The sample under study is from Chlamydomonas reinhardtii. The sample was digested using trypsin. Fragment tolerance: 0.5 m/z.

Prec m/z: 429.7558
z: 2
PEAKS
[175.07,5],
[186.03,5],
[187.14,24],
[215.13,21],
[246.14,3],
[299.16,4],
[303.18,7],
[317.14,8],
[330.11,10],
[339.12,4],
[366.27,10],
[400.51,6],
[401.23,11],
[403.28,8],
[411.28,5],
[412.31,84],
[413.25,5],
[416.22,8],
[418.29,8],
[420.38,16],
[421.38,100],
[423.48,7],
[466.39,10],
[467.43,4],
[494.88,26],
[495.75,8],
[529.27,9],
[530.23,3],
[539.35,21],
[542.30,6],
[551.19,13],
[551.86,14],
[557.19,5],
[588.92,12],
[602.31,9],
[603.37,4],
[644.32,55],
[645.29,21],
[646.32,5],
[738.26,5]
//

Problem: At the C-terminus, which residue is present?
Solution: R (arginine).

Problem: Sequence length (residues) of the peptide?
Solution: It contains 8 residues.

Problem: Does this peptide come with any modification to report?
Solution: None.

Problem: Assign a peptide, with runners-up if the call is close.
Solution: TLDVIAAR
Estimated probability: 98%
Other contenders: none

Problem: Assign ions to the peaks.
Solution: 175.07 = y1; 187.14 = a2; 215.13 = b2; 246.14 = y2; 299.16 = y3-18; 317.14 = y3; 330.11 = b3; 401.23 = a4; 411.28 = b4-18; 529.27 = y5; 530.23 = y5 13C; 542.30 = b5; 644.32 = y6; 645.29 = y6 13C